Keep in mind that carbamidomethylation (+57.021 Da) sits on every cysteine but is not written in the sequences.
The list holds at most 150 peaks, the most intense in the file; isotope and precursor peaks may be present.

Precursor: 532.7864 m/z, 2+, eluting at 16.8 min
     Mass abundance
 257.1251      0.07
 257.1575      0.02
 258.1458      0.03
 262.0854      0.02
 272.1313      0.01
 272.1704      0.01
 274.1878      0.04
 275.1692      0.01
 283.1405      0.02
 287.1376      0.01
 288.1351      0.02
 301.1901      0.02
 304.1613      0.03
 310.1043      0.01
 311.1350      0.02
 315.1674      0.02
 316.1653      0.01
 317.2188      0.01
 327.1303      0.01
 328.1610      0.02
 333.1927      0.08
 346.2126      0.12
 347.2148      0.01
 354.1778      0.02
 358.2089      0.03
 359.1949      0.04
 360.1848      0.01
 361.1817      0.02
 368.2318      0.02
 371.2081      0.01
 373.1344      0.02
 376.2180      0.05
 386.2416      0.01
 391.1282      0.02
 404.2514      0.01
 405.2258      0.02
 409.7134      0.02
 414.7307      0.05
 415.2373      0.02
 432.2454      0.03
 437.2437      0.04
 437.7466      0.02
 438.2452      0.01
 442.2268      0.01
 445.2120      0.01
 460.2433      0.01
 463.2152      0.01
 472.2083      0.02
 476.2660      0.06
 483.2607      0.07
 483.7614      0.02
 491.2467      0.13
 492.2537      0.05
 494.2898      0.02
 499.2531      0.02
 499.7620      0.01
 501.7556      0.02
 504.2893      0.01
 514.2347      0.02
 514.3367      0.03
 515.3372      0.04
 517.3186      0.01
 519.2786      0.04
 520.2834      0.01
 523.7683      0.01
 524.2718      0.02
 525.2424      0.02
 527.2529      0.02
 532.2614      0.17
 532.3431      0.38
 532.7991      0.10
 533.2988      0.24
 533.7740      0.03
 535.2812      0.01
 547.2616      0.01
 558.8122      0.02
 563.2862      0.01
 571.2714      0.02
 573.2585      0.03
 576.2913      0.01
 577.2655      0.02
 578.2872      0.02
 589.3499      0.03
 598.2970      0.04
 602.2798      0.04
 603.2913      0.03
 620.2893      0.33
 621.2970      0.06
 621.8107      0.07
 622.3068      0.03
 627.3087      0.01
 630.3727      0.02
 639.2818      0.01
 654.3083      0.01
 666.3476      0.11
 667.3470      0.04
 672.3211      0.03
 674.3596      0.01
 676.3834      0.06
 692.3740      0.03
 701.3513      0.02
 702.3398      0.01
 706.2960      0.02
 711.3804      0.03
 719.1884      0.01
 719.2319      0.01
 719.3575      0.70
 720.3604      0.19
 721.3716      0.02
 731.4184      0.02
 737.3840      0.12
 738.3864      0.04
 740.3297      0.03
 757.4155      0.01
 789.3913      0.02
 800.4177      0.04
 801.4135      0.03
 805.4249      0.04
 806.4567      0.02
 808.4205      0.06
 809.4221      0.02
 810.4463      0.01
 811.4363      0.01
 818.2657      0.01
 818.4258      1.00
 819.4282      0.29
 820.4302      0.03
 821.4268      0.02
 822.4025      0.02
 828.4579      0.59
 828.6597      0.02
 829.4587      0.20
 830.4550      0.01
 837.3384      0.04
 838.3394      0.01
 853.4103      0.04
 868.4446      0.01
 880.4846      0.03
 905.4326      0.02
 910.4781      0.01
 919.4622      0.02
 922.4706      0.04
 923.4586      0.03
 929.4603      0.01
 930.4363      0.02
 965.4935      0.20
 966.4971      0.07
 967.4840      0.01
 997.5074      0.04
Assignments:
| m/z | ion |
|---|---|
| 376.2180 | y3 +QTK |
| 491.2467 | y4 +D |
| 620.2893 | y5 +E |
| 719.3575 | y6 +V |
| 360.1848 | y6++ |
| 818.4258 | y7 +V |
| 409.7134 | y7++ |
| 965.4935 | y8 +F |
| 346.2126 | b3 +VFV |
| 358.2089 | y3-H2O |
| 359.1949 | y3-NH3 |
| 602.2798 | y5-H2O |
| 701.3513 | y6-H2O |
| 800.4177 | y7-H2O |
| 524.2718 | precursor-NH3++ |
| 373.1344 | int. EDQ |
| 347.2148 | b3 13C |
| 492.2537 | y4 13C |
| 621.2970 | y5 13C |
| 720.3604 | y6 13C |
| 819.4282 | y7 13C |
| 820.4302 | y7 13C2 |
| 821.4268 | y7 13C3 |
| 966.4971 | y8 13C |
Top candidate: VFVVEDQTK
P(correct): 0.99
Molecular formula: C48H77N11O16
Theoretical neutral mass: 1063.5550 Da
Precursor error: +3.1 ppm
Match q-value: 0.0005
Protein: DNA-binding response regulator, LuxR family (MXAN_4072, Q1D523)
Taxon: Myxococcus xanthus
Residues whose order the peaks leave open: Q7-K9
Further peaks fit a co-eluting peptide: M(ox)NESIAMVR/2 at m/z 533.75, with b2 262.0854, y2 274.1878, b3 391.1282, y3 405.2258, y4 476.2660, y5 589.3499, y6 676.3834, y7 805.4249, y8 919.4622

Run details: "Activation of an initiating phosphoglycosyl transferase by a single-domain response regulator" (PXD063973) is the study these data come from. Organism: Myxococcus xanthus DK 1622. Digestion was done with trypsin. The instrument in this experiment was Orbitrap Exploris 480; ions were fragmented by HCD.